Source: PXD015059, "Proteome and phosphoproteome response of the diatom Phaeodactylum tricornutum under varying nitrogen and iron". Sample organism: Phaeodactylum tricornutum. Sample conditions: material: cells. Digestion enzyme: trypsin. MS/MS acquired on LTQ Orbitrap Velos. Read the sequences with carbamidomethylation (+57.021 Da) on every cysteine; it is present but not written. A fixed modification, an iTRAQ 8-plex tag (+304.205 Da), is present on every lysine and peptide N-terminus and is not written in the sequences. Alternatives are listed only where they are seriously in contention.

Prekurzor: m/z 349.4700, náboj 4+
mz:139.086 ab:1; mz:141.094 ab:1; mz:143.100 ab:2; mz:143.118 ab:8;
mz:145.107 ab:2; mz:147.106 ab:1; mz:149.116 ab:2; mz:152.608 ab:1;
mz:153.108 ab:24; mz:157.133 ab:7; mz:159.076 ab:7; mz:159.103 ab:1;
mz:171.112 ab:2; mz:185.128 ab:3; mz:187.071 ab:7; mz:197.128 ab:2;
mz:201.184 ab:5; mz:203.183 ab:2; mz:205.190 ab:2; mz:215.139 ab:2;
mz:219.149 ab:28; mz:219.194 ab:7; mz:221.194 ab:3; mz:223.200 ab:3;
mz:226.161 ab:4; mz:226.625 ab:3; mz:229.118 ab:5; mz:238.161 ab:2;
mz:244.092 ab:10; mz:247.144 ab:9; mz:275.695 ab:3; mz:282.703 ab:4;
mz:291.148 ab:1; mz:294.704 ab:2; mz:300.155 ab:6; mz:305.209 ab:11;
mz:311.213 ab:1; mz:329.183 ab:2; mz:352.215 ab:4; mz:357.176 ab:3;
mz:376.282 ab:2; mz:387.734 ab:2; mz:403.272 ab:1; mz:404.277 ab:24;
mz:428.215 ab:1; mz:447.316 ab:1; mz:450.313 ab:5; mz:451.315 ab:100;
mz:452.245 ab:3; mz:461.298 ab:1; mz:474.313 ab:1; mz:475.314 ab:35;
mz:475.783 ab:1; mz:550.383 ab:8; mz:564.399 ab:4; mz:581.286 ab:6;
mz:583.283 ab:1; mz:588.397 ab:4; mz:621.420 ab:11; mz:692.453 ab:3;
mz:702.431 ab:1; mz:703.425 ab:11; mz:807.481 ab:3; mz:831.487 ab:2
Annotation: 451.315 [y1], 226.161 [y1++], 564.399 [y2], 282.703 [y2++], 621.420 [y3], 311.213 [y3++], 692.453 [y4], 807.481 [y5], 404.277 [b1], 475.314 [b2], 588.397 [b3], 703.425 [b4], 831.487 [b6], 376.282 [a1], 447.316 [a2], 143.118 [internal-GL-CO], 157.133 [internal-AI-CO], 159.076 [internal-DA-CO], 171.112 [internal-GL], 185.128 [internal-AI], 187.071 [internal-DA], 229.118 [internal-ID], 244.092 [internal-DAG], 300.155 [internal-AID], 357.176 [internal-IDAG], 305.209 [intact tag]
Best match: VAIDAGLK
Assignment confidence: very likely
Runners-up: none
Modified residues: only the fixed ones; Error: -17.5 ppm; Intensity explained: 66%; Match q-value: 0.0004; Precursor neutral mass: 1393.851 Da; Order not shown by the fragments: none